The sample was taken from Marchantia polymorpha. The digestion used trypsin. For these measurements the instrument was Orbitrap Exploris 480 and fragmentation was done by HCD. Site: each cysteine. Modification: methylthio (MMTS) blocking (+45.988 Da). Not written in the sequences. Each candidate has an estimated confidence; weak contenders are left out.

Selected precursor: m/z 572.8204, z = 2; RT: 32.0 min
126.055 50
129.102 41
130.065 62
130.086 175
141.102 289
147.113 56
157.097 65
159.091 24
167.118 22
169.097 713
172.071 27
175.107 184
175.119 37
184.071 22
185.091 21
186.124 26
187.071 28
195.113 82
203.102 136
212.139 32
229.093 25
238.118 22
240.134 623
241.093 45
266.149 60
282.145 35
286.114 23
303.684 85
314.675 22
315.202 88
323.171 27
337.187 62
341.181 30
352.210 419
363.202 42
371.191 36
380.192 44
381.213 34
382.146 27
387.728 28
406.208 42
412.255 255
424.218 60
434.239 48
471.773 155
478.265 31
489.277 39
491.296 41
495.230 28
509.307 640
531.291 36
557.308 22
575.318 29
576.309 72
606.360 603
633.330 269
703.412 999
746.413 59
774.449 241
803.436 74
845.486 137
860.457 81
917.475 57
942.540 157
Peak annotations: y1 +K (147.113); y3 +PA (315.202); y4 +P (412.255); y5 +P (509.307); y6 +P (606.360); y6 2+ (303.684); y7 +P (703.412); y7 2+ (352.210); y8 +A (774.449); y8 2+ (387.728); y9 +A (845.486); y10 +P (942.540); y10 2+ (471.773); b2 +TT (203.102); b4 +PA (371.191); y1-H2O (129.102); y1-NH3 (130.086); b2-H2O (185.091); b3-H2O (282.145); b5-H2O (424.218); a2 (175.107); int. PA-CO (141.102); int. PP-CO (167.118); int. PA (169.097); int. PP (195.113); int. PAA (240.134); int. APP (266.149); int. PAAP (337.187); int. TPAA (341.181); int. APPP (363.202); int. PAAPP (434.239); int. PAAPPP (531.291); int. PPPPPA (557.308)
Peptide matches:
1) TTPAAPPPPPAK (99%)
Molecular formula: C53H85N13O15 | Share of listed intensity explained: 82% | Bonds covered: 9 of 11 | Observed mass: 1143.626 Da | Residues the ladder does not order: P10-A11